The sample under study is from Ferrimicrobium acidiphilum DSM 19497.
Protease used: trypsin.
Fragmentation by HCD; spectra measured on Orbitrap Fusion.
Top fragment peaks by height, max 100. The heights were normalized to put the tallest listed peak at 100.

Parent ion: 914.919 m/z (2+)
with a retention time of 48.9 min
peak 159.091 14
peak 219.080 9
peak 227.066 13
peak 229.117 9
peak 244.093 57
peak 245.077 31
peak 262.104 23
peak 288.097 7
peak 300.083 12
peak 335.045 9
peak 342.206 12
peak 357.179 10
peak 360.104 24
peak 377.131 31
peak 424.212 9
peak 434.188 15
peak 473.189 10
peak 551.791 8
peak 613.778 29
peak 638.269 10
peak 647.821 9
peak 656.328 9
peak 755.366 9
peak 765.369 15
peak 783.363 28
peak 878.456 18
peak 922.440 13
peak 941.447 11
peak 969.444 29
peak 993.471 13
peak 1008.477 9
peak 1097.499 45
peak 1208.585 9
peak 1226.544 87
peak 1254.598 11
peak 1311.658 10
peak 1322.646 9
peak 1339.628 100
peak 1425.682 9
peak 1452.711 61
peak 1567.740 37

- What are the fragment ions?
  y2 +QD (262.104); y3 +D (377.131); b2 +MS (219.080); b7 (783.363); b8 +W (969.444); b9 +Q (1097.499); b10 +E (1226.544); b10++ (613.778); b11 +L (1339.628); b12 +L (1452.711); b13 +D (1567.740); y2-H2O (244.093); y2-NH3 (245.077); y3-NH3 (360.104); y4-NH3 (473.189); a7 (755.366); a8 (941.447); internal LD (229.117); internal LLD (342.206); internal LDQ (357.179); W immonium (159.091)

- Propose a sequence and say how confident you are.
  MSGWLAHWQELLDQD
Reliability: 99%
Other contenders: n/a

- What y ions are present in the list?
  y2 and y3.